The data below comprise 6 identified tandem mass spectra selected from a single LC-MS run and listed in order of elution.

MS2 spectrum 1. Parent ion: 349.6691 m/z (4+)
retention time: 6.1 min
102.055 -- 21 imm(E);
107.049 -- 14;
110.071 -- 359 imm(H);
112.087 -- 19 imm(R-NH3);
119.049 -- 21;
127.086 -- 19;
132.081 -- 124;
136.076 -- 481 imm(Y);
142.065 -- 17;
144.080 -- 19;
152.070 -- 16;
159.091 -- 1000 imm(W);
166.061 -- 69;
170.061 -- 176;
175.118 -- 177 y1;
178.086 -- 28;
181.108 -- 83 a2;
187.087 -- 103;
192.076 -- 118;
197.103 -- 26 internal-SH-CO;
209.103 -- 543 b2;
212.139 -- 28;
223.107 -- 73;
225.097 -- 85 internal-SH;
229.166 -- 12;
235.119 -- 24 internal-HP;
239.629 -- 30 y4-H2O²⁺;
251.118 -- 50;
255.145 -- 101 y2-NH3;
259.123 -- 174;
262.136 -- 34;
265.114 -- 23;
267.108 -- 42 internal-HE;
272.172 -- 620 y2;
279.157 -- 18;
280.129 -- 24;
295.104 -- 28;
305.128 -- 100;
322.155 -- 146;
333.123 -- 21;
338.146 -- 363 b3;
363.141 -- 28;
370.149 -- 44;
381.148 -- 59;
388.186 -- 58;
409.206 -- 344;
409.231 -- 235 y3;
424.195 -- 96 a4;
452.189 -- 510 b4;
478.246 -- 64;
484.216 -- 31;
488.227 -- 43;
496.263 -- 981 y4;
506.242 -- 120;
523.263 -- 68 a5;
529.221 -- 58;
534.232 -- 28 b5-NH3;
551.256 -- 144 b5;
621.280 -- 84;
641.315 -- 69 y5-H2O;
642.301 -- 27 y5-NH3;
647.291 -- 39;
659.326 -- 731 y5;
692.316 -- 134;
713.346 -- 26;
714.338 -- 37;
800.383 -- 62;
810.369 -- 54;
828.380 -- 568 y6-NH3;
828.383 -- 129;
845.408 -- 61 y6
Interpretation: AHENVWYSHPR, 99%
Mods: none

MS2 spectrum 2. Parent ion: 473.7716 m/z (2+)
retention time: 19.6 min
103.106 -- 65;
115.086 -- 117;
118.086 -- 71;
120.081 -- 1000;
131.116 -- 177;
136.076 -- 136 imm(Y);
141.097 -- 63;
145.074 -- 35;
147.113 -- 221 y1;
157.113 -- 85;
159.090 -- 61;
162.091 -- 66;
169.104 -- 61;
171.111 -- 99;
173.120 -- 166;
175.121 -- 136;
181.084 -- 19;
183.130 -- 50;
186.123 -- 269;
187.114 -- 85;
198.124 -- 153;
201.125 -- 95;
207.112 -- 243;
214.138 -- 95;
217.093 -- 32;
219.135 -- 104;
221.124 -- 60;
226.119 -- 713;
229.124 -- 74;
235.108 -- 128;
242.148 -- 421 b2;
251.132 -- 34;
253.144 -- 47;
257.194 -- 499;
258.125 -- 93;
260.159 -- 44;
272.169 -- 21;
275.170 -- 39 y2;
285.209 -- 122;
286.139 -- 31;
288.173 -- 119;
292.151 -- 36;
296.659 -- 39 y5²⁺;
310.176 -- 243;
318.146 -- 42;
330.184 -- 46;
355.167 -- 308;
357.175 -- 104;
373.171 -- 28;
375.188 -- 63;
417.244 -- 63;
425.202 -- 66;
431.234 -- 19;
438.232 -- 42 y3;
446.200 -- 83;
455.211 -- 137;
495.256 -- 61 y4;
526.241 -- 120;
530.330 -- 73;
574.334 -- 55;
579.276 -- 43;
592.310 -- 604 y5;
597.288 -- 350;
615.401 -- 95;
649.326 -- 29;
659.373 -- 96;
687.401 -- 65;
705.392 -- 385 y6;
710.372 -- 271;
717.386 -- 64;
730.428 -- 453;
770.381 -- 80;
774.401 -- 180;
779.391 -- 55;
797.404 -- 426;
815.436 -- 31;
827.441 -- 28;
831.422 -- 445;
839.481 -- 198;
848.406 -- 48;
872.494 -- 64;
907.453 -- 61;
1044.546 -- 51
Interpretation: LQLPGYQK, 99%
Mods: none
Apparently also in the isolation window: FSIATDYK, charge 2, m/z 472.74; its peaks: 235.108 (b2), 310.176 (y2), 425.202 (y3), 597.288 (y5), 710.372 (y6), 797.404 (y7)

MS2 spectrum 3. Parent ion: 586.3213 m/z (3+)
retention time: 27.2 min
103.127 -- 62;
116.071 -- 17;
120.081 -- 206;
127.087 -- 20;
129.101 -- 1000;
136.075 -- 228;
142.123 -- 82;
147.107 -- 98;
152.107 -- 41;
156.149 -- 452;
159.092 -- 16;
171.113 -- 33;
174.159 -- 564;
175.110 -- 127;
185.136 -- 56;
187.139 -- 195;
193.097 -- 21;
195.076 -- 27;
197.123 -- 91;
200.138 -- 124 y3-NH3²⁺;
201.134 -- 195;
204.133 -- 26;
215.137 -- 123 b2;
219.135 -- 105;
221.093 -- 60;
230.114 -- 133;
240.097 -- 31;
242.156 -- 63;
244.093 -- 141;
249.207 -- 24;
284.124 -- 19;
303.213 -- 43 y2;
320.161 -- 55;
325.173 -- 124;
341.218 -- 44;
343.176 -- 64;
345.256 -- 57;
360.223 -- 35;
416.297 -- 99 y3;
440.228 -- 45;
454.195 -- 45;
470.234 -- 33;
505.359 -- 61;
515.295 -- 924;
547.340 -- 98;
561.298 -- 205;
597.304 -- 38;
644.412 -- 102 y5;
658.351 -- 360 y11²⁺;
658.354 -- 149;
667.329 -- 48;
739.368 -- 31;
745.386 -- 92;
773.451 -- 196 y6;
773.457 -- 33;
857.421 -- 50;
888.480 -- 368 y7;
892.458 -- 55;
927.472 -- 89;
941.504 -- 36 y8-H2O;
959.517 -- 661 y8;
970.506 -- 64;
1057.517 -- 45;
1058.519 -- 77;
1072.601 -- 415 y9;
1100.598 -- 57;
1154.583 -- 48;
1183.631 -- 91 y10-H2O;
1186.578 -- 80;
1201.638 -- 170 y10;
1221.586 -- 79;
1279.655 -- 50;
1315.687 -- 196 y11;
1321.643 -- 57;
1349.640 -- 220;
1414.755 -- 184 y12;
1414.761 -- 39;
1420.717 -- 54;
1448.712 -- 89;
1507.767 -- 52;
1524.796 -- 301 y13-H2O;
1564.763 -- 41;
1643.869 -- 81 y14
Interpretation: LTQVNELADEEVLKR, 99%
Mods: none

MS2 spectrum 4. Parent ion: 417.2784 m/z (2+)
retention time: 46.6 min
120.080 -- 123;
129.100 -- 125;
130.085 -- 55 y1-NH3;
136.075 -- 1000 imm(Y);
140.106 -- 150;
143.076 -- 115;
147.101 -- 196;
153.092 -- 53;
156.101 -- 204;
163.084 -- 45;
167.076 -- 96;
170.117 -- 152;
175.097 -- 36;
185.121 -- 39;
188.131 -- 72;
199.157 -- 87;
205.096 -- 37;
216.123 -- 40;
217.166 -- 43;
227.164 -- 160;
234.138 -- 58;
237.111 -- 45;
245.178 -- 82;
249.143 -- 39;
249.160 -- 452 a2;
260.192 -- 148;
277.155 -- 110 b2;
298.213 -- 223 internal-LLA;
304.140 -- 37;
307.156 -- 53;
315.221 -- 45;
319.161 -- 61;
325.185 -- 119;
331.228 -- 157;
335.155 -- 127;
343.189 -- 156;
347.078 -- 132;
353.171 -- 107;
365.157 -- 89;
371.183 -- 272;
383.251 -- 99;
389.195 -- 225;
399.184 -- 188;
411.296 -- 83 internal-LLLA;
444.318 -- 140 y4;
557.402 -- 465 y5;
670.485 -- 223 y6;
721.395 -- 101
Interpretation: YLLLAIK, 95%
Mods: none

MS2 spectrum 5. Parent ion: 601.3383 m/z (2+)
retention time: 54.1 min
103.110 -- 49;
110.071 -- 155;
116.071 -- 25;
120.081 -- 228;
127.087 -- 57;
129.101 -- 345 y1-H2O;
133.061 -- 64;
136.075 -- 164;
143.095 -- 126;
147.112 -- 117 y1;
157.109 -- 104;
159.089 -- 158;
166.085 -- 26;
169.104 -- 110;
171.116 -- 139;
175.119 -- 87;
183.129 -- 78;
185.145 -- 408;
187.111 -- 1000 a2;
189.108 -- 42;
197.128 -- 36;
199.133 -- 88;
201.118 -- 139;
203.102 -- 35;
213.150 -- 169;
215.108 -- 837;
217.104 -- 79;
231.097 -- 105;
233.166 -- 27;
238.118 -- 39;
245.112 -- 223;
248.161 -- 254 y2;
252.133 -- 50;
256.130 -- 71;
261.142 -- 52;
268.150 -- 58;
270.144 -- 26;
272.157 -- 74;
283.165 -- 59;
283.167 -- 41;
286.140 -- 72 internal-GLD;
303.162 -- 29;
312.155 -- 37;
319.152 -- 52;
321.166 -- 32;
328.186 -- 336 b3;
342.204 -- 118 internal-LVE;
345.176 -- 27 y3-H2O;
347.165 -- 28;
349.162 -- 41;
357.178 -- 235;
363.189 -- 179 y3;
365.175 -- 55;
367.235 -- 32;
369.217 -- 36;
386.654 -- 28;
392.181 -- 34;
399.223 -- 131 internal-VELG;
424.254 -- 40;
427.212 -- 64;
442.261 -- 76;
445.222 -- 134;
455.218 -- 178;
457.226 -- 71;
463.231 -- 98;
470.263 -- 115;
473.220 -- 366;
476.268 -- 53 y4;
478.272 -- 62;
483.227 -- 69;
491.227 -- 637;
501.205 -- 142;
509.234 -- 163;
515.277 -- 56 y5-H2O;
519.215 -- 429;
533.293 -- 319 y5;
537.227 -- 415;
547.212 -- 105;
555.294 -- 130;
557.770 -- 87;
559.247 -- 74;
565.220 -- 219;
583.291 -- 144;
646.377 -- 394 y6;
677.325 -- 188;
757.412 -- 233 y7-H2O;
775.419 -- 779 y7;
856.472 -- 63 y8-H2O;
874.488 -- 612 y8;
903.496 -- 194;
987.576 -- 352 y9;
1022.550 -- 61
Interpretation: DVLVELGLDTK, 99%
Mods: none

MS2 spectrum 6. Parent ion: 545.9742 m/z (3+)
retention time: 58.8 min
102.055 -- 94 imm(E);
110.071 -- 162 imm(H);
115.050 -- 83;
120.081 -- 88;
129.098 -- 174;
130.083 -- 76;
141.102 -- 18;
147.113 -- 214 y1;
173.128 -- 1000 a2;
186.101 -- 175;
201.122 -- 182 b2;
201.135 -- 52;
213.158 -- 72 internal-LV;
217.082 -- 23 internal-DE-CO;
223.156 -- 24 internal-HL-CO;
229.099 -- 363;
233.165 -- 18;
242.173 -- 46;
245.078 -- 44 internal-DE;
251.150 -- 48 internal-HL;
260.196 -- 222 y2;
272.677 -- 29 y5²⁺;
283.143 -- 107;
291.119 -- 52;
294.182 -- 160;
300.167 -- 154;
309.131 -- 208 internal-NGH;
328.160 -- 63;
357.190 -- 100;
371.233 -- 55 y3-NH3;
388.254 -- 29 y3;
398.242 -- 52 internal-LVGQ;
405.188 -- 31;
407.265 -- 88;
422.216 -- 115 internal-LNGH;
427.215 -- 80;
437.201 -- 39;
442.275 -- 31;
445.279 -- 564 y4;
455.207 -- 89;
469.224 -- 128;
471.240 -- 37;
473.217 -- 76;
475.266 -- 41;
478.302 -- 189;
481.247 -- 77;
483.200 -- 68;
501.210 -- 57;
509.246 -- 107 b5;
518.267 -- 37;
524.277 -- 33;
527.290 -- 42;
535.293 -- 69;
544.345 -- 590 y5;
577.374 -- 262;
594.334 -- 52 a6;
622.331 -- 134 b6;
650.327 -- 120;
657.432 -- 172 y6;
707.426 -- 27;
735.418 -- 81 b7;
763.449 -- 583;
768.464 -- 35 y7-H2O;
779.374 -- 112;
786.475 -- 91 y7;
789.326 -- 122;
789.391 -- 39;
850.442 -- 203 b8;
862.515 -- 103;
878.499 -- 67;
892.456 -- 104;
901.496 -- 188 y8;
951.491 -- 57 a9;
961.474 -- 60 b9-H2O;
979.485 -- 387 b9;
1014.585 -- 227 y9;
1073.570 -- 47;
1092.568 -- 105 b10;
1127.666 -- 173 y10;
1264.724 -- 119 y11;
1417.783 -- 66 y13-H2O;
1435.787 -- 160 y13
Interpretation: SLNGHLLDELVGQLK, 99%
Mods: none

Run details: The proteins underwent trypsin digestion.